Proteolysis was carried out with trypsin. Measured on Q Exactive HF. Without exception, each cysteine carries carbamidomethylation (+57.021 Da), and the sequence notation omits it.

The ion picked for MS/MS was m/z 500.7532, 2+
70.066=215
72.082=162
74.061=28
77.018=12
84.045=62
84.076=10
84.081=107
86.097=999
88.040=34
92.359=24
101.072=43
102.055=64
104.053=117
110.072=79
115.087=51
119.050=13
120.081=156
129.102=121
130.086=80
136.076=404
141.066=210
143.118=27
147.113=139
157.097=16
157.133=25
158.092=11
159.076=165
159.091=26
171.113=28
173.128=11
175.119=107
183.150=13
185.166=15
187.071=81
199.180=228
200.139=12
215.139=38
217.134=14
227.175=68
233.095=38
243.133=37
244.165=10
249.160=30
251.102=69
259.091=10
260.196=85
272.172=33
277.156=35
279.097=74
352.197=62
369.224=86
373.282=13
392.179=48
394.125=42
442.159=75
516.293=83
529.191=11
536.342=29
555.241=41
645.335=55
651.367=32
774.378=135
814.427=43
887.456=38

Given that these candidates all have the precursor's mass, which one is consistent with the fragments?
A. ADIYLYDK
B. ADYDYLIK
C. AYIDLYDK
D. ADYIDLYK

B. The b and y ion matches total 3 for A, 7 for B, 1 for C and 4 for D.

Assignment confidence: 0.99
Peak identities: 84.081: immonium K-17, 86.097: immonium L/I, 88.040: immonium D, 129.102: y1-18, 130.086: y1-17, 136.076: immonium Y, 147.113: y1, 159.076: a2, 187.071: b2, 260.196: y2, 373.282: y3, 392.179: int. DYL, 394.125: int. DYD, 442.159: int. YDY, 536.342: y4, 555.241: int. YDYL, 651.367: y5, 814.427: y6